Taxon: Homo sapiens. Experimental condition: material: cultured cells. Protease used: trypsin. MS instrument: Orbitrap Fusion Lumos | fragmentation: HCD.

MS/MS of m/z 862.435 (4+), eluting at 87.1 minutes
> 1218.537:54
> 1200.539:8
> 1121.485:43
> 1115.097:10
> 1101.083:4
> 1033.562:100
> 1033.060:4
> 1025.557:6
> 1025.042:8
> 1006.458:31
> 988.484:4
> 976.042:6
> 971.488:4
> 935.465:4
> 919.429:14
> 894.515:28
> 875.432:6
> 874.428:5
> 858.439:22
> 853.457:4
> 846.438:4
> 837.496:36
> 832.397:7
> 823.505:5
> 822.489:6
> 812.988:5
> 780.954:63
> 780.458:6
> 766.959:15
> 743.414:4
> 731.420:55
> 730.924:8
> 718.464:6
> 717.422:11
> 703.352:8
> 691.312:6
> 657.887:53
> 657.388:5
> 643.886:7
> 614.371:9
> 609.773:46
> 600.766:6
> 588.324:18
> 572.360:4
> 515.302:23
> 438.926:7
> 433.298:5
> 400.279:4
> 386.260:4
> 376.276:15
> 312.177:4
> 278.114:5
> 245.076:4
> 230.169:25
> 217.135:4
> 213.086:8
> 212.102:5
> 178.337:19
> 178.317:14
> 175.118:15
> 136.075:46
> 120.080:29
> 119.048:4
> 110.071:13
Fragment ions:
1033.562 b14++
780.954 b10++
731.420 b9++
1218.537 y10+
657.887 b8++
609.773 y10++
136.075 imm(Y)
1121.485 y9+
837.496 b11++
1006.458 y8+
120.080 imm(F)
894.515 b12++
230.169 intact tag
515.302 b3+
858.439 b6+
588.324 y4+
175.118 y1+
919.429 y7+
110.071 imm(H)
1115.097 b15++
614.371 b4+
213.086 int PN(+0.98)
1025.042 b14-NH3++
703.352 y5+
832.397 y6+
600.766 y10-H2O++
976.042 b13++
278.114 int NY
572.360 int DVK(+229.16)
400.279 b2+
743.414 b5+
312.177 y2+
245.076 int ED
Top hit: (+229.16)-GLDVEDVK(+229.16)FVINYDYPN(+0.98)SSEDYIHR
Est. probability: 90%
Bond coverage: 21 of 24
Source protein: Probable ATP-dependent RNA helicase DDX5 (DDX5, P17844)
Residues: 404-428
Species: Homo sapiens
Precursor neutral mass: 3445.711 Da